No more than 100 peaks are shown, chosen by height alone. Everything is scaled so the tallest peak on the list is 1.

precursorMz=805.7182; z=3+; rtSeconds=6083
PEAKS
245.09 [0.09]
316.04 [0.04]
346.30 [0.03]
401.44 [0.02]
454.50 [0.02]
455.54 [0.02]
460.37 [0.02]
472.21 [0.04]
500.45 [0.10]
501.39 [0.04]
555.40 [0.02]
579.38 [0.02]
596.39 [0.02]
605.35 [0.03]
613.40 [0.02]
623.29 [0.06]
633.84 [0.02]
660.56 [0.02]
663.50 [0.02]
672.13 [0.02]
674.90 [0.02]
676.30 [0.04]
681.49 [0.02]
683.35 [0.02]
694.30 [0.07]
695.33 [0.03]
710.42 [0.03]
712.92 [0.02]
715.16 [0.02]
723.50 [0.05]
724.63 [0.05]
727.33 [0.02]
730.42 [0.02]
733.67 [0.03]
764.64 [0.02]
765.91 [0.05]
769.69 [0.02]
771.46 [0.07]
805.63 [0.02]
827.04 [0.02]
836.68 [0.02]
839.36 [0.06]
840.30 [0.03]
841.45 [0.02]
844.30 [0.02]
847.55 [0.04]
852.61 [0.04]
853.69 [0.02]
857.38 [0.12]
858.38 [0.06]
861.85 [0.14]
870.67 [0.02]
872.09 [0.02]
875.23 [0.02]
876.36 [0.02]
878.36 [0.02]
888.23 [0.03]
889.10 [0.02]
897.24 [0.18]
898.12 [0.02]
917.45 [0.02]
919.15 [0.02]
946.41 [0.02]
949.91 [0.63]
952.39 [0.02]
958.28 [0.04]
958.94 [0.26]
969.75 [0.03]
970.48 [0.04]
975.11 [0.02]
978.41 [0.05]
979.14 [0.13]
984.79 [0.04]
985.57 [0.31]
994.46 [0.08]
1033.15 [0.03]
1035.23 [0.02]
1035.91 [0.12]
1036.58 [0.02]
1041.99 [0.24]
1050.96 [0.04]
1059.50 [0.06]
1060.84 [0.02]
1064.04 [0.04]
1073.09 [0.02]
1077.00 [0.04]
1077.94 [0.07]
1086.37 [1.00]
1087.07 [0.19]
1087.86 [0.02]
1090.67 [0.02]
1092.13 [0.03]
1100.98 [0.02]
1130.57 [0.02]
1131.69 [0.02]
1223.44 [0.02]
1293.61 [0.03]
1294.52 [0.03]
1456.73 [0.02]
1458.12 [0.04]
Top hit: TDVLAPLC(cam)SDSSKAIYAYNTPE (very strong)
Mods: carbamidomethylation on C8
Formula: C105H163N25O38S
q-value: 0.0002
Protein match: Probable mannose-1-phosphate guanyltransferase (SPBC13G1.02, O60064)
Species: Schizosaccharomyces pombe
Measured neutral mass: 2414.133 Da
Assigned peaks:
m/z 245.09: y2
m/z 346.30: y3
m/z 500.45: b5
m/z 501.39: b5 isotope
m/z 605.35: y5-H2O
m/z 623.29: y5
m/z 676.30: y6-H2O
m/z 694.30: y6
m/z 695.33: y6 isotope
m/z 710.42: b7
m/z 723.50: b14++
m/z 839.36: y7-H2O
m/z 840.30: y7-H2O isotope
m/z 857.38: y7
m/z 858.38: y7 isotope
m/z 861.85: b16++
m/z 897.24: b17++
m/z 949.91: y17-H2O++ or y17-NH3++
m/z 970.48: y8
m/z 1035.91: b19++
m/z 1041.99: y19-NH3++ or y19-H2O++
m/z 1086.37: b20++

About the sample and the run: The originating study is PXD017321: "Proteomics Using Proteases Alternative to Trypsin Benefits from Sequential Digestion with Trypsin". In terms of species, the sample is from Schizosaccharomyces pombe OY26. Recorded for this sample: strain: oy26; material: whole cell lysate; extract: in-gel digest with GluC. Enzyme used for proteolysis: Glu-C. Measured on LTQ Orbitrap Elite (CID). MS2 resolution: low (0.5 m/z tolerance).